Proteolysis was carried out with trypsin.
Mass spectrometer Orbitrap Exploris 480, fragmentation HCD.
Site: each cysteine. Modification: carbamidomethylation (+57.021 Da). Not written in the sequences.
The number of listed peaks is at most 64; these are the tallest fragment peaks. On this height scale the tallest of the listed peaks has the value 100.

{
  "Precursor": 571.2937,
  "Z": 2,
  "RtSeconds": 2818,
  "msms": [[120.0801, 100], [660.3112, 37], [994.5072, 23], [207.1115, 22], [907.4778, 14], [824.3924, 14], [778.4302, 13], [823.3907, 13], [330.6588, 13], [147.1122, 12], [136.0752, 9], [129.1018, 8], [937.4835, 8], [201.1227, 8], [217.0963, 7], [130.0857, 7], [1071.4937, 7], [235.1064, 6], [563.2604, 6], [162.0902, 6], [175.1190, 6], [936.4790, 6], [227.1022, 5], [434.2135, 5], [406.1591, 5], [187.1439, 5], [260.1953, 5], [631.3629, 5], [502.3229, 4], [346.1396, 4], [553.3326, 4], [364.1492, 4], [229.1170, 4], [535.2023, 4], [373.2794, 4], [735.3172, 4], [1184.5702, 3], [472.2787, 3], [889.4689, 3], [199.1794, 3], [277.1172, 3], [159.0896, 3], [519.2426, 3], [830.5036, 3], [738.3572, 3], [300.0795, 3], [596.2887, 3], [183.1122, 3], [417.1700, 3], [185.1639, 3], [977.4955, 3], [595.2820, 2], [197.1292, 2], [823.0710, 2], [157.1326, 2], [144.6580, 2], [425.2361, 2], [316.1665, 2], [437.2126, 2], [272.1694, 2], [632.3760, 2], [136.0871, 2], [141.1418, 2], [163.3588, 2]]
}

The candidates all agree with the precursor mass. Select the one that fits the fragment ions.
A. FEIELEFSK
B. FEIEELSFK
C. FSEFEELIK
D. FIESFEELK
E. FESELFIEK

C, namely FSEFEELIK. Compare the matched b and y ions: 4 for A, 4 for B, 10 for C, 3 for D and 5 for E.

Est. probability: 99%
Ions assigned: 120.0801 -> imm(F) | 129.1018 -> y1-H2O | 130.0857 -> y1-NH3 | 147.1122 -> y1 | 207.1115 -> a2 | 217.0963 -> b2-H2O | 235.1064 -> b2 | 260.1953 -> y2 | 277.1172 -> int EF | 346.1396 -> b3-H2O | 364.1492 -> b3 | 373.2794 -> y3 | 406.1591 -> int EFE | 502.3229 -> y4 | 519.2426 -> int FEEL | 535.2023 -> int EFEE | 631.3629 -> y5 | 778.4302 -> y6 | 889.4689 -> y7-H2O | 907.4778 -> y7 | 994.5072 -> y8